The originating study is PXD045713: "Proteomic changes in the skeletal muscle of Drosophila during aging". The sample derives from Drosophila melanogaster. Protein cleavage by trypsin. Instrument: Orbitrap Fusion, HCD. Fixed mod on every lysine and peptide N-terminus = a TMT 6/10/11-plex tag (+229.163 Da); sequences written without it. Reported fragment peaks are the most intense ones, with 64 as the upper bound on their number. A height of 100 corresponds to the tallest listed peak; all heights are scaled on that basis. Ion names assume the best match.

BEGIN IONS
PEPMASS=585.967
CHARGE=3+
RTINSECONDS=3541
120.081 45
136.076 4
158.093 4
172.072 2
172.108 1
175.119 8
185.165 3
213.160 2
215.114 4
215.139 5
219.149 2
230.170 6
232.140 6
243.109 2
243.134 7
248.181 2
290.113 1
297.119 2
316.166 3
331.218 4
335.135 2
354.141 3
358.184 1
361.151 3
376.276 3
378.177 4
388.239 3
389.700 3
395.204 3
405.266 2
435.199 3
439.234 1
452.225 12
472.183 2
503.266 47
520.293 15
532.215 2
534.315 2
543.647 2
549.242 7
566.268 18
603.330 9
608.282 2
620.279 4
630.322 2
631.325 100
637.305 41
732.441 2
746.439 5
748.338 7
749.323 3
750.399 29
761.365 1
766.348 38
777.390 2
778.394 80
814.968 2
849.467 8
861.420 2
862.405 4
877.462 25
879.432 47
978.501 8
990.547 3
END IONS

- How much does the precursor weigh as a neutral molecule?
  1754.879 Da, the result of (m/z minus 1.00728) times 3.

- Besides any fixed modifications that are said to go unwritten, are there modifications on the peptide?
  Modifications to report: none.

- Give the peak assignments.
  {"175.119": "y1 +R", "232.140": "y2 +G", "395.204": "y3 +Y", "452.225": "y4 +G", "566.268": "y5 +N", "637.305": "y6 +A", "766.348": "y7 +E", "879.432": "y8 +L", "978.501": "y9 +V", "331.218": "b1 +T", "388.239": "b2 +G", "503.266": "b3 +D", "631.325": "b4 +Q", "778.394": "b5 +F", "877.462": "b6 +V", "990.547": "b7 +L", "158.093": "y1-NH3", "215.114": "y2-NH3", "378.177": "y3-NH3", "435.199": "y4-NH3", "549.242": "y5-NH3", "620.279": "y6-NH3", "748.338": "y7-H2O", "749.323": "y7-NH3", "861.420": "y8-H2O", "862.405": "y8-NH3", "761.365": "b5-NH3", "603.330": "a4", "750.399": "a5", "849.467": "a6", "172.072": "NG internal", "185.165": "VL-CO internal", "213.160": "VL internal", "215.139": "LE-CO internal", "243.109": "ANG internal", "243.134": "LE internal", "335.135": "NGY internal", "120.081": "imm. F", "136.076": "imm. Y", "230.170": "whole tag"}

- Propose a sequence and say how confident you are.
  {"TGDQFVLEANGYGR": "very high"}

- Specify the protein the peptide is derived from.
  Medium-chain acyl-CoA ligase ACSF2, mitochondrial (Acsf2, Q9VMR6), residues 460 to 473.

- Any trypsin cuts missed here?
  There are none.

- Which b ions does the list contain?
  b1, b2, b3, b4, b5, b6 and b7.

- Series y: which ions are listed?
  y1, y2, y3, y4, y5, y6, y7, y8 and y9.